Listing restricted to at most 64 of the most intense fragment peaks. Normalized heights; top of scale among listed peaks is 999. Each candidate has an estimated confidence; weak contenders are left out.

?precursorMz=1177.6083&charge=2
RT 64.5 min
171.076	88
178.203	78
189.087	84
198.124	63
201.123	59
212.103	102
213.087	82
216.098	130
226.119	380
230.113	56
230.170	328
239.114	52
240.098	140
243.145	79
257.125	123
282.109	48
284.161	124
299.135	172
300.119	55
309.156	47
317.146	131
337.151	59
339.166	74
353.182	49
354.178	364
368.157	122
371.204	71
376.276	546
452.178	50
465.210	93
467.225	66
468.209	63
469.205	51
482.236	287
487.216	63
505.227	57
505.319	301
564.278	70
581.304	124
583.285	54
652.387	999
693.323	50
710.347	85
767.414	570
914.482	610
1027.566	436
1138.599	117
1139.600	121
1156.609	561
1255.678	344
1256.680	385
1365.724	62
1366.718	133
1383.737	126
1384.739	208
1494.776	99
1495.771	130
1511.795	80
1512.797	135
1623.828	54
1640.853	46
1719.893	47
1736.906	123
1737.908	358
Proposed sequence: LSTSQTPQQQVELFDFEK(tmt) (prob. 99%)
Modifications: a TMT 6/10/11-plex tag on K18; Calculated mass: 2353.2004 Da; Error: +0.7 ppm; Backbone bonds with an ion: 12 of 17; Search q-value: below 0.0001; Source protein: Carnitine O-palmitoyltransferase 1, liver isoform (Cpt1a, P97742); Species: Mus musculus
Assignments: internal-ST-18 171.08; internal-ST 189.09; internal-PQ-28 198.12; b2 201.12; internal-QT-18 212.10; internal-SQ 216.10; internal-PQ 226.12; internal-QT 230.11; cleaved tag 230.17; internal-QQ 257.13; b3-18 284.16; internal-TSQ-18 299.14; internal-TSQ 317.15; internal-PQQ 354.18; y1 376.28; internal-PQQQ 482.24; internal-ELFD 505.23; y2 505.32; internal-PQQQV 581.30; y3 652.39; internal-PQQQVE 710.35; y4 767.41; y5 914.48; y6 1027.57; y7-18 1138.60; y7-18 iso1 1139.60; y7 1156.61; y8 1255.68; y8 iso1 1256.68; y9-18 1365.72; y9-17 1366.72; y9 1383.74; y9 iso1 1384.74; y10-17 1494.78; y10-17 iso1 1495.77; y10 1511.80; y10 iso1 1512.80; y12-17 1719.89; y12 1736.91

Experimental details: The sample analysed here came from Mus musculus. Proteolysis: trypsin. The peptide ions were fragmented by HCD; the mass spectrometer was Orbitrap Fusion Lumos.